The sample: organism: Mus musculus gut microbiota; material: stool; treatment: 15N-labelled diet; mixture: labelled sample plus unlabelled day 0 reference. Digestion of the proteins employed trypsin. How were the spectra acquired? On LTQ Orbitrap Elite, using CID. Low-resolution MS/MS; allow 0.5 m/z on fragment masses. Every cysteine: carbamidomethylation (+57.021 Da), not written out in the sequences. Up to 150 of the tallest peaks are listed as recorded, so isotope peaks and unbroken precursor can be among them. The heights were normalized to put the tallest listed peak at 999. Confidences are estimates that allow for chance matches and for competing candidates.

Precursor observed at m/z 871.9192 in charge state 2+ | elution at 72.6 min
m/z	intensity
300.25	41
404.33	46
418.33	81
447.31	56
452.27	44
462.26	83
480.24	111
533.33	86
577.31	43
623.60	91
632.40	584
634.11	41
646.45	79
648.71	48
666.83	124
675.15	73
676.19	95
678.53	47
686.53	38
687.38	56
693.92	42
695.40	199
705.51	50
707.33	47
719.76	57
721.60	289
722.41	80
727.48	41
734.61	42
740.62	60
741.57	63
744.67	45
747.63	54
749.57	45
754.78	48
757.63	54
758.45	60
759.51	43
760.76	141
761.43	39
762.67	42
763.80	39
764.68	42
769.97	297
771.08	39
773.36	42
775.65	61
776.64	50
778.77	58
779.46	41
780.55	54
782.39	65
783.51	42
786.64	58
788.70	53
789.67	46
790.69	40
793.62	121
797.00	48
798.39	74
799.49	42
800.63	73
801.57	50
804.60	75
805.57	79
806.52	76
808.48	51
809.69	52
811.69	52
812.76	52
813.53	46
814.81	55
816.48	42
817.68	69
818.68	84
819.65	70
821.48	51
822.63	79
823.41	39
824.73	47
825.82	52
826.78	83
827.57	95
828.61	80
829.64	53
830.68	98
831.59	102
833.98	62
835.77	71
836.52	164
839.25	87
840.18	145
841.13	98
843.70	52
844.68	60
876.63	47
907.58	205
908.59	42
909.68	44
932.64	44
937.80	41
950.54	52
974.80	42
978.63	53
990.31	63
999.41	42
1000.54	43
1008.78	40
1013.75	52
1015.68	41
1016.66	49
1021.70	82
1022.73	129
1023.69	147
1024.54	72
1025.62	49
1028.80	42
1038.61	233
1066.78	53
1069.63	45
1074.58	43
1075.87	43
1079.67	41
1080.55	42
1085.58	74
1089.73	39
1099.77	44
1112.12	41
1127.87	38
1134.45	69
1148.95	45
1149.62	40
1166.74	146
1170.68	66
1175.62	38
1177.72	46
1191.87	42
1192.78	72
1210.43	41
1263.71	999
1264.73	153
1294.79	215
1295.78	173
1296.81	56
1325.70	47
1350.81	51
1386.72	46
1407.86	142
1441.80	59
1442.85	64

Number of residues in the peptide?
A total of 16 residues.

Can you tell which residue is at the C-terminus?
Lysine, symbol K.

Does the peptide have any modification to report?
No modification to report.

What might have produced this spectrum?
GFMGSPQMNFLDATVK (confidence 99%)

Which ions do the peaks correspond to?
418.33  y4+
452.27  a5+
462.26  b5-H2O+
480.24  b5+
533.33  y5+
577.31  b6+
623.60  y11-H2O++
632.40  y11++
646.45  y6+
676.19  y12++
687.38  b7-H2O+
705.51  b7+
769.97  y14++
793.62  y7+
836.52  b8+
907.58  y8+
908.59  y8+ isotope
950.54  b9+
1021.70  y9-NH3+
1038.61  y9+
1080.55  b10-NH3+
1166.74  y10+
1263.71  y11+
1264.73  y11+ isotope
1325.70  b12+
1350.81  y12+
1407.86  y13+

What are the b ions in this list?
b5, b6, b7, b8, b9 and b12.